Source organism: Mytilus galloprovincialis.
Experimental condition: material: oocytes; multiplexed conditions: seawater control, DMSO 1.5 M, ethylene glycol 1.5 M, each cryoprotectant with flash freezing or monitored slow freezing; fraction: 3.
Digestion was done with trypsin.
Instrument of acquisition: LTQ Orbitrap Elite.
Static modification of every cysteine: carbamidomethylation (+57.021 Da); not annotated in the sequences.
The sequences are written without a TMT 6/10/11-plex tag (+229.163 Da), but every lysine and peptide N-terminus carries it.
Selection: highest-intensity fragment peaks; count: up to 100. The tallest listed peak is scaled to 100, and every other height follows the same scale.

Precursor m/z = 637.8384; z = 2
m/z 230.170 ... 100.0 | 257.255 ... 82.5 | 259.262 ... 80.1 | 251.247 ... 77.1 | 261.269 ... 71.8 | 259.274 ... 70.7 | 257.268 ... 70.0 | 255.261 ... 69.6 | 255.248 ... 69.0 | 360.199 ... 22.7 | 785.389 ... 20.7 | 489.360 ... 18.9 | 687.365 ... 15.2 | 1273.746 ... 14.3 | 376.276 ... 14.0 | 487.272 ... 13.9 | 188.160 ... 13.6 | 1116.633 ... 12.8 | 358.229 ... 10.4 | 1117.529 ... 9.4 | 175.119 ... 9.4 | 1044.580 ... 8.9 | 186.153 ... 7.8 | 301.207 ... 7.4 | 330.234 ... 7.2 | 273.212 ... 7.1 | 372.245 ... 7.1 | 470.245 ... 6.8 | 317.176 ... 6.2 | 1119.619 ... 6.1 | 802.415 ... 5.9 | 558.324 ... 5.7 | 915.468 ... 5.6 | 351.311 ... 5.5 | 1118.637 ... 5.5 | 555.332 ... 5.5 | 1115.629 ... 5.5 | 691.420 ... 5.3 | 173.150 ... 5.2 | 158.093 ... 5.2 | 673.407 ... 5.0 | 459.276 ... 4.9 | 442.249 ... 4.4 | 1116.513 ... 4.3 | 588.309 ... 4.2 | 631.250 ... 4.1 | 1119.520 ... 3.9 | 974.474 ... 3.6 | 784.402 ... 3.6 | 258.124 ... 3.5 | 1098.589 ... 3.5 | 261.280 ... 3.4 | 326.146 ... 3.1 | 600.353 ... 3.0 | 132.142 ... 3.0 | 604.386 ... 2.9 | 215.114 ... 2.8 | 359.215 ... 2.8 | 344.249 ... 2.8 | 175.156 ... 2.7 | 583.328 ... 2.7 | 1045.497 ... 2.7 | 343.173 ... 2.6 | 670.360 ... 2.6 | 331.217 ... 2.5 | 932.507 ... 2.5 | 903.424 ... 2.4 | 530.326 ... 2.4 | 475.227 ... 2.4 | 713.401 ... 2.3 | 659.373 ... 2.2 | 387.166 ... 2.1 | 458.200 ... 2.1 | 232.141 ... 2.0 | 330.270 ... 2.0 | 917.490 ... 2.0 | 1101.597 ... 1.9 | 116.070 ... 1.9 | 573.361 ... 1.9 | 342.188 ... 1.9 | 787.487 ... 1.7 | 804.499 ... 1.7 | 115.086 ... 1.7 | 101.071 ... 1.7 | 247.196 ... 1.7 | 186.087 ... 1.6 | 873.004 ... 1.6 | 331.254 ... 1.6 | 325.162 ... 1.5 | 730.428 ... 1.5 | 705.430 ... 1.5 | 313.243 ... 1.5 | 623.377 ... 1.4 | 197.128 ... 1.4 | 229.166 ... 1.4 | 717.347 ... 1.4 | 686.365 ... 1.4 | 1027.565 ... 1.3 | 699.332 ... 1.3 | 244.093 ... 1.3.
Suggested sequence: AAWEIDQGR
Probability: 90%
Mods: only the fixed ones
Theoretical neutral mass: 1273.6618 Da
Precursor error: +0.4 ppm
Explained intensity: 19%
Protein: Medium-chain specific acyl-CoA dehydrogenase, mitochondrial (MGAL_10B094572, A0A8B6GGQ7)
Order not shown by the fragments: none
Ion assignments:
175.119 → y1
232.141 → y2
360.199 → y3
475.227 → y4
588.309 → y5
717.347 → y6
903.424 → y7
974.474 → y8
301.207 → b1
372.245 → b2
558.324 → b3
687.365 → b4
158.093 → y1-NH3
215.114 → y2-NH3
342.188 → y3-H2O
343.173 → y3-NH3
458.200 → y4-NH3
273.212 → a1
344.249 → a2
530.326 → a3
659.373 → a4
101.071 → immonium Q
230.170 → intact tag